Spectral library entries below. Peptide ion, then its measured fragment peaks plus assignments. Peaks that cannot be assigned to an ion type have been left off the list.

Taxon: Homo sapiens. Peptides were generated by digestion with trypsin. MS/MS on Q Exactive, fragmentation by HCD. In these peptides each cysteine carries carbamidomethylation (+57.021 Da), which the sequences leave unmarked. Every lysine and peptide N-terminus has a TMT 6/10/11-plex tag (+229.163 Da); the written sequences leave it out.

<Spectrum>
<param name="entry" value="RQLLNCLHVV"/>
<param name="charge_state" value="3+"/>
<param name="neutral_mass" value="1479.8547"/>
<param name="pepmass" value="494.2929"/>
<mz_values>133.043 209.140 217.155 230.170 237.135 257.669 275.081 314.210 354.215 370.752 386.272 419.260 427.773 497.304 498.786 499.276 507.789 564.331 610.388 632.858 723.471 740.494 837.512 854.537 986.576 1014.571 1099.660 1127.656</mz_values>
<intensity_values>8 5 6 16 5 2 2 2 2 6 2 3 39 10 2 5 100 30 10 3 5 2 2 8 11 13 21 7</intensity_values>
<label>"imm C(cam)" "int HV-CO" "y2" "intact tag" "int HV" "b2²⁺" "int NC" "b3²⁺" "y3" "b4²⁺" "b1" "b5-NH3²⁺" "b5²⁺" "b2-NH3" "b6-H2O²⁺" "b6-NH3²⁺" "b6²⁺" "b7²⁺" "b3-NH3" "b8²⁺" "b4-NH3" "b4" "b5-NH3" "b5" "a6" "b6" "a7" "b7"</label>
</Spectrum>
Certainty: 99%